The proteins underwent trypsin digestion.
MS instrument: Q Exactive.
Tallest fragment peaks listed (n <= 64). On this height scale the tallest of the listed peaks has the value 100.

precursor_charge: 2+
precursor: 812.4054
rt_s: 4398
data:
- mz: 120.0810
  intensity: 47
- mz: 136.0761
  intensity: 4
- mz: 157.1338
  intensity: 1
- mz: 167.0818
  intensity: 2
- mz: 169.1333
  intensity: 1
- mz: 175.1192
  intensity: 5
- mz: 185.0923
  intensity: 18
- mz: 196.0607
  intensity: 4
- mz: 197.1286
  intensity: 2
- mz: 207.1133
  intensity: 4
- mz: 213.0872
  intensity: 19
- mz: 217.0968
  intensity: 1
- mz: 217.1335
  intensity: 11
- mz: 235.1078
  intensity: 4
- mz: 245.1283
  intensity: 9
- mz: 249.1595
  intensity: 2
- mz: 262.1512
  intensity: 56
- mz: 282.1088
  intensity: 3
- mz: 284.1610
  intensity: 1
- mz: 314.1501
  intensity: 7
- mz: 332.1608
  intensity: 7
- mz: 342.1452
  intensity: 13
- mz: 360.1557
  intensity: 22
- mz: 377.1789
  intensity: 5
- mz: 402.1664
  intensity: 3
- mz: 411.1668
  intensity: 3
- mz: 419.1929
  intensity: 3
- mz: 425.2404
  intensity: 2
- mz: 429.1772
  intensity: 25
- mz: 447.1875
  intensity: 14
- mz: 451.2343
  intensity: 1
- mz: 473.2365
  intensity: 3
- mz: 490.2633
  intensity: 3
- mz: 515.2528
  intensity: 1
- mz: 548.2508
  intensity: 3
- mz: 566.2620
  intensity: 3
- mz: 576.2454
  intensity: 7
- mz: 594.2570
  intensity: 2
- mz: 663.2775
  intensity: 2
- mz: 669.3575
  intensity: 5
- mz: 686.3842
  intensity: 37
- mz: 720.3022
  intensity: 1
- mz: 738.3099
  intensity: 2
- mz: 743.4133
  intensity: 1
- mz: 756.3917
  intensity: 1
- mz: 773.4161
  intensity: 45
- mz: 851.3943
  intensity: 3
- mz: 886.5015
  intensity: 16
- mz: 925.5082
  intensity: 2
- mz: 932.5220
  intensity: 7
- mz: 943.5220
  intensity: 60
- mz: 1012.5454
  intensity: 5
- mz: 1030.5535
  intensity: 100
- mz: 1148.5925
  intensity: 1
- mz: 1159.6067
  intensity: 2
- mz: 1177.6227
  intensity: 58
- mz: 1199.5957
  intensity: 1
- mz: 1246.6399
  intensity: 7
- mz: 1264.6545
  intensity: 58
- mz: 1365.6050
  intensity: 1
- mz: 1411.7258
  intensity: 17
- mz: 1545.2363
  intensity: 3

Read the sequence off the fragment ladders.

Precursor record: m/z 812.4054 | charge 2+ | neutral mass 1622.796 Da.

y ions, from the C-terminus, starting at water plus a proton (19.018):
y1 175.1192: +156.1014 = R
y2 262.1512: +87.0320 = S
y3 377.1789: +115.0277 = D
y4 490.2633: +113.0844 = L/I
y6 686.3842: +196.1209 = a gap that may be P + V (this step gives no order)
y7 773.4161: +87.0319 = S
y8 886.5015: +113.0854 = L/I
y9 943.5220: +57.0205 = G
y10 1030.5535: +87.0315 = S
y11 1177.6227: +147.0692 = F
y12 1264.6545: +87.0318 = S
y13 1411.7258: +147.0713 = F
From the final y ion to the full peptide (MH+): 212.08 = a gap that may be D + P (this step gives no order)

b ladder from the N-terminus, baseline proton = 1.007:
b2 213.0872: +212.0799 = a gap that may be D + P (this step gives no order)
b3 360.1557: +147.0685 = F
b4 447.1875: +87.0318 = S
b5 594.2570: +147.0695 = F
b7 738.3099: +144.0529 = a gap that may be G + S (this step gives no order)
b8 851.3943: +113.0844 = L/I

The steps fix [212.0799]FSFSGLS[196.1209]LDSR, where a mass stands for residues that they leave open. Mass does not tell L from I, so L stands for either.

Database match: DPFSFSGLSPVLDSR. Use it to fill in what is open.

- DP: calculated 212.080, observed 212.0799
- PV: calculated 196.121, observed 196.1209
The peptide's calculated mass is 1622.794 Da.

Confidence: high, 99%
Annotation: Imm-F at 120.0810, int. PV-CO at 169.1333, y1 at 175.1192, a2 at 185.0923, int. PV at 197.1286, int. FS-CO at 207.1133, b2 at 213.0872, int. FS-H2O at 217.0968, int. PF-CO at 217.1335, int. FS at 235.1078, int. PF at 245.1283, y2 at 262.1512, int. SPV at 284.1610, a3 at 332.1608, b3-H2O at 342.1452, b3 at 360.1557, y3 at 377.1789, a4 at 419.1929, int. PVLD at 425.2404, b4-H2O at 429.1772, b4 at 447.1875, y4-NH3 at 473.2365, y4 at 490.2633, a5 at 566.2620, b5-H2O at 576.2454, b5 at 594.2570, b6-H2O at 663.2775, y6-NH3 at 669.3575, y6 at 686.3842, b7-H2O at 720.3022, b7 at 738.3099, y7-NH3 at 756.3917, y7 at 773.4161, b8 at 851.3943, y8 at 886.5015, y9-H2O at 925.5082, y9 at 943.5220, y10-H2O at 1012.5454, y10 at 1030.5535, y11-H2O at 1159.6067, y11 at 1177.6227, y12-H2O at 1246.6399, y12 at 1264.6545, y13 at 1411.7258